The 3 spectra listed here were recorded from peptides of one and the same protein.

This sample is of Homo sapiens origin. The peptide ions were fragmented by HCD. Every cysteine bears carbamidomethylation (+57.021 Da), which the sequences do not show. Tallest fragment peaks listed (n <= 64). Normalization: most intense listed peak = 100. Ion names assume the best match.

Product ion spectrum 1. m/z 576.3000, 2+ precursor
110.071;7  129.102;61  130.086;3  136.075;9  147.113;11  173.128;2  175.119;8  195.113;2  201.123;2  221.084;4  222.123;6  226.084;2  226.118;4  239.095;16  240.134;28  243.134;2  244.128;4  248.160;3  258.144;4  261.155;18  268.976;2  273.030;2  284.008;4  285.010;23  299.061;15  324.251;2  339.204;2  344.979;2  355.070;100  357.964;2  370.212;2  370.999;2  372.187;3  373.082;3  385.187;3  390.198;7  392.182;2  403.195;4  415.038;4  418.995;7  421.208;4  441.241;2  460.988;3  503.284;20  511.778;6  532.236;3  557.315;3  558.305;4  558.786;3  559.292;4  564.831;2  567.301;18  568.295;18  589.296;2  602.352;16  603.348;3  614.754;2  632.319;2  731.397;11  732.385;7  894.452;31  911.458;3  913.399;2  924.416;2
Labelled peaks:
- 129.102: y1-H2O
- 130.086: y1-NH3
- 136.075: immonium Y
- 147.113: y1
- 240.134: b2-H2O
- 244.128: y2-NH3
- 258.144: b2
- 261.155: y2
- 372.187: y3-H2O
- 390.198: y3
- 392.182: int(YEV)
- 403.195: b3-H2O
- 421.208: b3
- 503.284: y4
- 511.778: y8^2+
- 532.236: b4-H2O
- 567.301: precursor-H2O^2+
- 602.352: y5
- 731.397: y6
- 894.452: y7
First choice: EKYEVLENK [99%]

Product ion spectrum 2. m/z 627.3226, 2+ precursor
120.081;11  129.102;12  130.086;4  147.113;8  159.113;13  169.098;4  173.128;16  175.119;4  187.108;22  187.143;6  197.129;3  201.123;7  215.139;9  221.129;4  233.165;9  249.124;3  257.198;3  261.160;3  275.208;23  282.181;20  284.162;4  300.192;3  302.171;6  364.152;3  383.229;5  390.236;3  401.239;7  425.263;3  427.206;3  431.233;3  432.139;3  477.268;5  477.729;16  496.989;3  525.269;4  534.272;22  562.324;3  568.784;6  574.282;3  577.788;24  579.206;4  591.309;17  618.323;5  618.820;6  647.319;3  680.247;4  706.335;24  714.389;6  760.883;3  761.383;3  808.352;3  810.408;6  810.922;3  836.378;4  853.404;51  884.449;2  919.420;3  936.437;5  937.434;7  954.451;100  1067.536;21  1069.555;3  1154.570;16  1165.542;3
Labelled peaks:
- 120.081: immonium F
- 129.102: y1-H2O
- 130.086: y1-NH3
- 147.113: y1
- 159.113: a2
- 169.098: b2-H2O
- 173.128: int(SI-CO)
- 187.108: b2
- 187.143: int(IT-CO)
- 197.129: int(IT-H2O)
- 201.123: int(SI)
- 215.139: int(IT)
- 221.129: int(TF-CO)
- 249.124: int(TF)
- 257.198: y2-H2O
- 275.208: y2
- 282.181: b3-H2O
- 284.162: int(SIT-H2O)
- 300.192: b3
- 302.171: int(SIT)
- 364.152: int(TFD)
- 383.229: b4-H2O
- 390.236: y3
- 401.239: b4
- 427.206: y7^2+
- 432.139: int(DNSD)
- 477.268: y4
- 477.729: y8^2+
- 525.269: y9-H2O^2+
- 534.272: y9^2+
- 568.784: y10-H2O^2+
- 574.282: y5-NH3
- 577.788: y10^2+
- 591.309: y5
- 618.323: precursor-H2O^2+
- 618.820: precursor-H2O^2+ M+1
- 706.335: y6
- 836.378: y7-NH3
- 853.404: y7
- 936.437: y8-H2O
- 937.434: y8-NH3
- 954.451: y8
- 1067.536: y9
- 1154.570: y10
First choice: VSITFDNSDKK [99%]

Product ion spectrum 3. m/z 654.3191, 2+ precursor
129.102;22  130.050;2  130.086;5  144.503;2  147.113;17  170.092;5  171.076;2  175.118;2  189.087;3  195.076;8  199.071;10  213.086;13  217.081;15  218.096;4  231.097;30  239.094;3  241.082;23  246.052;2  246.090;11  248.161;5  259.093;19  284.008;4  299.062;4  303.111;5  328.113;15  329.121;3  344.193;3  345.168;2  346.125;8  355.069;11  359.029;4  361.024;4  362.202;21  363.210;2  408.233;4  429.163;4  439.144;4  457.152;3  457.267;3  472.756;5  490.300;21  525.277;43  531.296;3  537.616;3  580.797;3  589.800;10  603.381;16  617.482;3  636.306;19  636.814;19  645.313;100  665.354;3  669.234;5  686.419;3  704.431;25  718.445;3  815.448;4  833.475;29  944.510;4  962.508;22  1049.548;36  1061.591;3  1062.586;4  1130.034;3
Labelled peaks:
- 129.102: y1-H2O
- 130.086: y1-NH3
- 147.113: y1
- 189.087: int(ES-CO)
- 199.071: int(ES-H2O)
- 217.081: int(ES)
- 231.097: a2
- 241.082: b2-H2O
- 248.161: y2
- 259.093: b2
- 328.113: b3-H2O
- 344.193: y3-H2O
- 346.125: b3
- 362.202: y3
- 408.233: y7-H2O^2+
- 457.152: b4-H2O
- 472.756: y8-H2O^2+
- 490.300: y4
- 525.277: y9^2+
- 580.797: y10-H2O^2+
- 589.800: y10^2+
- 603.381: y5
- 645.313: precursor-H2O^2+
- 686.419: y6-H2O
- 704.431: y6
- 833.475: y7
- 944.510: y8-H2O
- 962.508: y8
- 1049.548: y9
First choice: EESEETLKNTK [99%]

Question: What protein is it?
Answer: Structural maintenance of chromosomes protein 2 (SMC2, O95347).

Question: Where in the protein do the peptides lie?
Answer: VSITFDNSDKK (79-89), EESEETLKNTK (753-763), EKYEVLENK (771-779).

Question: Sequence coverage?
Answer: In residues: 31 of 1197, or 3%.